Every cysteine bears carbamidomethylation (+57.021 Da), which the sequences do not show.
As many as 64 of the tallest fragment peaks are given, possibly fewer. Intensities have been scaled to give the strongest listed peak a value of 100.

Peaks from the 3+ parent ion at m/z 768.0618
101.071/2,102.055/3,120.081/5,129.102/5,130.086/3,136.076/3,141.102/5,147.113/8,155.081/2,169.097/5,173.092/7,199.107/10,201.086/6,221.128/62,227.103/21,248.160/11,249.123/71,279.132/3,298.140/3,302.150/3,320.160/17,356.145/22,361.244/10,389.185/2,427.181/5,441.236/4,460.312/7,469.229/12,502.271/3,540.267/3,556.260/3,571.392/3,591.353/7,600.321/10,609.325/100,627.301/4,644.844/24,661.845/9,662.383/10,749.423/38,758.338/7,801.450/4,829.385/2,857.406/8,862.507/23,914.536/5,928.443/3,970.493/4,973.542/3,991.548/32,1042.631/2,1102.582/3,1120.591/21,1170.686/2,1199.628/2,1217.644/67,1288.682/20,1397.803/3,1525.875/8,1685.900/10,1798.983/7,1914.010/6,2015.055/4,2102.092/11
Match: AESTDLCGANLQKLDDILAVR (prob. 90%)
Modified residues: only the fixed ones
Chemical formula: C96H164N28O35S
Calculated mass: 2301.1635 Da
Mass error: +0.0 ppm
Intensity explained: 11%
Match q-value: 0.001
Observed mass: 2301.164 Da
Termini: one end was not made by the enzyme
Residues the ladder does not order: A1-E2, G8-A9, N10-L11, I17-R21
Fragment assignments: 571.392 y5; 801.450 y7; 914.536 y8; 1042.631 y9; 1170.686 y10; 1397.803 y12; 1525.875 y14; 1685.900 y15; 1798.983 y16; 1914.010 y17; 2015.055 y18; 2102.092 y19; 201.086 b2; 173.092 a2; 101.071 imm. Q; 102.055 imm. E

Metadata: Proteins were cut into peptides with trypsin. The peak lists were processed by MaxQuant, which moves fragments of known charge to their 1+ m/z.